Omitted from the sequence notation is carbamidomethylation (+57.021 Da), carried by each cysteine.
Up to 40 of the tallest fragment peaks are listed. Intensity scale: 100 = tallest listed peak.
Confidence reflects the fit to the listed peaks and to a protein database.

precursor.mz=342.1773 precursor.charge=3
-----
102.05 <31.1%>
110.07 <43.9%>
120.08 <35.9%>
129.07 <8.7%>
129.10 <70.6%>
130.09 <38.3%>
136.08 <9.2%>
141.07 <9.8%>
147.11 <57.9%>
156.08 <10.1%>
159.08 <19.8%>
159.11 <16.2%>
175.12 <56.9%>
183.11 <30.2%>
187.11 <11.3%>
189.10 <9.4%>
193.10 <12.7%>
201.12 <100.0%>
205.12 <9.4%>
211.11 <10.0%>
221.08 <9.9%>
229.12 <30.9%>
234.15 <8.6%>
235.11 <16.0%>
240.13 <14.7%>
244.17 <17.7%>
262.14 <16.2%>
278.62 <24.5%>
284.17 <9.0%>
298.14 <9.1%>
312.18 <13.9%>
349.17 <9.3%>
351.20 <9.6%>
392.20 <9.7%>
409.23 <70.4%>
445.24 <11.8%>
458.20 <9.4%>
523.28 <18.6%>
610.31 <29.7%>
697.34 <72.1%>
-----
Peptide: VEVSSNPHR
Posterior probability: 0.99
PTMs: none; Monoisotopic mass: 1023.5098 Da; Mass error: +0.3 ppm; Bonds covered: 7 of 8; Measured neutral mass: 1023.510 Da
Annotation: 102.05 = imm. E, 110.07 = imm. H, 159.11 = internal-VS-CO, 175.12 = y1, 187.11 = internal-VS, 201.12 = a2, 205.12 = y3²⁺, 211.11 = b2-H2O, 229.12 = b2, 262.14 = y4²⁺, 312.18 = y2, 349.17 = y6²⁺, 392.20 = y3-NH3, 409.23 = y3, 523.28 = y4, 610.31 = y5, 697.34 = y6

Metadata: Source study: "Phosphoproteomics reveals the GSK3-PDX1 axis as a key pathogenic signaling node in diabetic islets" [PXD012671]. Species in the dataset: Homo sapiens and Mus musculus. Experimental condition: material: pancreatic islets. Digestion enzyme: trypsin. For these measurements the instrument was Q Exactive and fragmentation was done by HCD.